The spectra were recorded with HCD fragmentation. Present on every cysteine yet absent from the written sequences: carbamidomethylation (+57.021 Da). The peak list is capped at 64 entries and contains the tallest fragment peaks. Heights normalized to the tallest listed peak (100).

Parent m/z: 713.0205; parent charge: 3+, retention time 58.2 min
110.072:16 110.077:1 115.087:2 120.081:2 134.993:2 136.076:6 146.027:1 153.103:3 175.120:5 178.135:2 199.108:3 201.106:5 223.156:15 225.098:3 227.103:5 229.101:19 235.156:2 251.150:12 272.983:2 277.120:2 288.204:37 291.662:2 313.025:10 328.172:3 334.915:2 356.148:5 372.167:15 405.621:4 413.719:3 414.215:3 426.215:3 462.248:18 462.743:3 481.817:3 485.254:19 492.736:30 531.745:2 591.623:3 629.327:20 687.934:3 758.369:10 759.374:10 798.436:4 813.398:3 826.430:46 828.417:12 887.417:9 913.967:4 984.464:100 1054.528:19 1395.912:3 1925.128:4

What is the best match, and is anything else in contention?
SHFLPMLPMVPEEPEDLR
How sure: near certain

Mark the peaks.
  110.07 imm(H)
  120.08 imm(F)
  175.12 y1
  199.11 PE-CO internal
  201.11 PM-CO internal
  225.10 b2
  227.10 PE internal
  229.10 PM internal
  288.20 y2
  328.17 PMV internal
  356.15 PEE internal
  372.17 b3
  413.72 b7²⁺
  462.25 b8²⁺
  485.25 b4
  492.74 y8²⁺
  629.33 y5
  758.37 y6
  798.44 a7
  826.43 b7
  887.42 y7
  984.46 y8
  1054.53 b9

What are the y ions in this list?
y1, y2, y5, y6, y7 and y8.